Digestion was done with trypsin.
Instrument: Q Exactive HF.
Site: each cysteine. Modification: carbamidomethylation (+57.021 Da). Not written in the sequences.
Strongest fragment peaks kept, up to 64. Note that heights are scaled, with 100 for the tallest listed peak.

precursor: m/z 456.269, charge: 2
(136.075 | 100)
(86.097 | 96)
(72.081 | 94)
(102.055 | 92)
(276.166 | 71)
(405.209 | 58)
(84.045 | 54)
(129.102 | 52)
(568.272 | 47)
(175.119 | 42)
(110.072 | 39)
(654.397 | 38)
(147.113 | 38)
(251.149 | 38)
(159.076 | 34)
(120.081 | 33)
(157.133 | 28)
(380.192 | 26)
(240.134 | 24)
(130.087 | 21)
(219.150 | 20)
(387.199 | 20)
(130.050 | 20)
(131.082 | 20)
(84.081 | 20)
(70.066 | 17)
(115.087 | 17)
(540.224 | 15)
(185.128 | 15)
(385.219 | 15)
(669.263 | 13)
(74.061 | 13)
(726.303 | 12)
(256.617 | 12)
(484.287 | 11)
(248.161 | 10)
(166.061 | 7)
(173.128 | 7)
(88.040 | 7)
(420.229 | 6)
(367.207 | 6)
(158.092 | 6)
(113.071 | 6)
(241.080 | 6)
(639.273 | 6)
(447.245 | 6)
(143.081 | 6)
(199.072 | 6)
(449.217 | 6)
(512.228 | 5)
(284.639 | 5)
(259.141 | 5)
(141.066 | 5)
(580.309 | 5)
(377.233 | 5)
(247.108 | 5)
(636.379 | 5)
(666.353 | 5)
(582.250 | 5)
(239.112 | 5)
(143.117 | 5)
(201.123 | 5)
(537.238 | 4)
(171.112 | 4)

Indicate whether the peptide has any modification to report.
Nope.

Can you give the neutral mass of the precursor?
By the relation M = (m/z − 1.00728) × 2, M is 910.523 Da.

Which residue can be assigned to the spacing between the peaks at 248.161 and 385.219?
Between the peaks lies a gap of 137.058, matching histidine (H), for which the residue mass is 137.059.

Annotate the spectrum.
y1+ at 147.113, y2+ at 248.161, y3+ at 385.219, y4+ at 484.287, y6+ at 654.397, y7++ at 377.233, b2+ at 159.076, y1-H2O+ at 129.102, y1-NH3+ at 130.087, y3-H2O+ at 367.207, y6-H2O+ at 636.379, b2-H2O+ at 141.066, b3-H2O+ at 240.134, a2+ at 131.082, imm. V at 72.081, imm. T at 74.061, imm. K-NH3 at 84.081, imm. L/I at 86.097, imm. H at 110.072

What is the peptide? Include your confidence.
* GTVGLVHTK | confident
Further peaks fit a co-eluting peptide: IHECEEYETR, 3+, precursor 455.86. Ions: y1+ at 175.119, b2+ at 251.149, y2+ at 276.166, b3+ at 380.192, y3+ at 405.209, b4+ at 540.224, y4+ at 568.272, b5+ at 669.263